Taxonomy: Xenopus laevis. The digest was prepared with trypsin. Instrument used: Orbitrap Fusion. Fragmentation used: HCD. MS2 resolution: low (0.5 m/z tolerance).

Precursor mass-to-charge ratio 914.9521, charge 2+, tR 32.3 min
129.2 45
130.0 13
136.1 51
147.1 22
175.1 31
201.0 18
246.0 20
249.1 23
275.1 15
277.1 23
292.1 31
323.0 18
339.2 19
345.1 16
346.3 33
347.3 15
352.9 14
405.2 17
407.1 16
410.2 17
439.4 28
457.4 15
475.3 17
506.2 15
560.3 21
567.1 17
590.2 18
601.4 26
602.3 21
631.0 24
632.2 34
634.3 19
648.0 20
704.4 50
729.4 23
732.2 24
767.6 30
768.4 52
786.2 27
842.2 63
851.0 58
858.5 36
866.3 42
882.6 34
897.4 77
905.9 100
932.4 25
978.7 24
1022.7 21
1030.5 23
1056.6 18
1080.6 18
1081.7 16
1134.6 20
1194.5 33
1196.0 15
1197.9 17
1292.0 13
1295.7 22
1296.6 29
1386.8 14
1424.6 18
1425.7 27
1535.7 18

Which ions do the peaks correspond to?
147.1 = y1 +K; 246.0 = y2 +V; 475.3 = y4 +KT; 590.2 = y5 +D; 704.4 = y6 +N; 932.4 = y8 +EV; 1194.5 = y10 +DF; 1295.7 = y11 +T; 1424.6 = y12 +E; 858.5 = y14^2 +YQ; 277.1 = b2 +IY; 405.2 = b3 +Q; 897.4 = b7; 842.2 = b14^2; 129.2 = y1-H2O; 1535.7 = y13-NH3; 732.2 = b6-H2O; 249.1 = a2; 506.2 = a4; 905.9 = p-H2O^2; 136.1 = imm Y

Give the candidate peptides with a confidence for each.
#1 IYQETDFEVNDKTVK - secure